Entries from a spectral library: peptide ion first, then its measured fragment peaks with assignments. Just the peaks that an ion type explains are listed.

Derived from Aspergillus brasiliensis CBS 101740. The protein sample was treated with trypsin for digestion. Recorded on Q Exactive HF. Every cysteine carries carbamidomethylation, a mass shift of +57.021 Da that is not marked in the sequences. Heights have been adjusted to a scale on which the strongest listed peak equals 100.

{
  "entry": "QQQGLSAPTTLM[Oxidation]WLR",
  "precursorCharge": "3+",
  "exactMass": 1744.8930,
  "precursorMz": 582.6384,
  "peakList": [[159.0918, 47, "immonium W"], [171.1129, 54, "GL internal"], [175.1192, 73, "y(1)"], [181.0962, 23, "PT-H2O internal"], [199.1077, 43, "PT internal"], [239.1138, 34, "b(2)-H2O"], [240.0986, 61, "b(2)-NH3"], [257.1252, 43, "b(2)"], [368.1552, 41, "b(3)-NH3"], [424.1936, 28, "b(4)-H2O"], [425.1774, 93, "b(4)-NH3"], [474.2802, 52, "y(3)"], [517.2818, 51, "y(8)^2"], [557.3171, 65, "y(4)-CH4SO"], [621.3140, 73, "y(4)"], [624.3163, 43, "b(6)-H2O"], [670.4025, 53, "y(5)-CH4SO"], [695.3469, 41, "b(7)-H2O"], [713.3530, 28, "b(7)"], [734.3998, 80, "y(5)"], [771.4444, 93, "y(6)-CH4SO"], [835.4511, 100, "y(6)"], [872.4963, 78, "y(7)-CH4SO"], [936.4951, 74, "y(7)"], [969.5472, 86, "y(8)-CH4SO"], [1015.5410, 52, "y(8)-H2O"], [1033.5439, 55, "y(8)"]]
}
Certainty: very strong

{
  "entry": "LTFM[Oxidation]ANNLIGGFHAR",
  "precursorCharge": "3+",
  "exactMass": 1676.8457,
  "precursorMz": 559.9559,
  "peakList": [[120.0808, 39, "immonium F"], [175.1184, 20, "y(1)"], [187.1441, 13, "a(2)"], [215.1389, 11, "b(2)"], [322.6644, 7, "y(6)^2"], [383.2093, 7, "y(3)"], [587.2999, 7, "y(5)"], [644.3249, 100, "y(6)"], [757.4056, 34, "y(7)"], [808.3622, 9, "b(7)"], [870.4824, 8, "y(8)"], [984.5179, 7, "y(9)"], [1169.6000, 8, "y(11)"]]
}
Certainty: very strong